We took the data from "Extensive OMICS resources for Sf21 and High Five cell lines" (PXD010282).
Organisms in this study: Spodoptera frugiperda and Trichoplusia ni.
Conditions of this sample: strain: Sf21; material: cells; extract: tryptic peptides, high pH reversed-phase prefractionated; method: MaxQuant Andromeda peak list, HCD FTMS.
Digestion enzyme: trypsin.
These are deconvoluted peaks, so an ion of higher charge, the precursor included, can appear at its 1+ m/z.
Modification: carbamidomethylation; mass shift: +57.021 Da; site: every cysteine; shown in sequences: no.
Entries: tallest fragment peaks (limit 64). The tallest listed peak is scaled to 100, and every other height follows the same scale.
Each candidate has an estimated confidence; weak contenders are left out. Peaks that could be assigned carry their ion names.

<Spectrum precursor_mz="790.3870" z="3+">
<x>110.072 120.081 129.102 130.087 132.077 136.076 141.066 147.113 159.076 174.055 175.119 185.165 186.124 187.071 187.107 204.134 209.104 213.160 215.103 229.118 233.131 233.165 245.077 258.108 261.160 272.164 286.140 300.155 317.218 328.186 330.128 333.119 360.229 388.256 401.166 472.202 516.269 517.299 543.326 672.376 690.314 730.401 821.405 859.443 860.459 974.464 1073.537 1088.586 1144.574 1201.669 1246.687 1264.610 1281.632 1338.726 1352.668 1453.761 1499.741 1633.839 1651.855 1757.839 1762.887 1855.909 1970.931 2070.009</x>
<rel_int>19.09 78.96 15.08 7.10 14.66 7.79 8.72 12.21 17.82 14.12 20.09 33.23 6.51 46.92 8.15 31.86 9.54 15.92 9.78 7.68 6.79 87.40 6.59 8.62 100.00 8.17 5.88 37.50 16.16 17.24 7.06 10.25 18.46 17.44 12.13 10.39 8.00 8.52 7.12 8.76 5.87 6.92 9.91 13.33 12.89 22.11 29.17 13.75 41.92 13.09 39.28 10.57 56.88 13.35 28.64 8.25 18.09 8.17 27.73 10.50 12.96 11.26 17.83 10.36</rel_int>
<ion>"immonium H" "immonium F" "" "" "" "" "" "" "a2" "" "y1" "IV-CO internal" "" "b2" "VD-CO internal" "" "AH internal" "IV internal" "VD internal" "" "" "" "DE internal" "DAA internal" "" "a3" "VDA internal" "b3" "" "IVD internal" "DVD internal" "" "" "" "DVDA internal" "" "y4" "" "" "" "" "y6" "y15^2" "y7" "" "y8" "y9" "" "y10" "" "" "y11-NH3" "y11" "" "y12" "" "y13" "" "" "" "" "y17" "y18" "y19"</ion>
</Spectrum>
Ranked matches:
1) GEIVDVDAAFAHAVDETLGFHR	firm, 99%
Molecular formula: C105H157N29O34
Theoretical neutral mass: 2368.1448 Da
Mass error: -2.4 ppm
Matched intensity: 53%
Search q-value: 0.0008
Precursor neutral mass: 2368.139 Da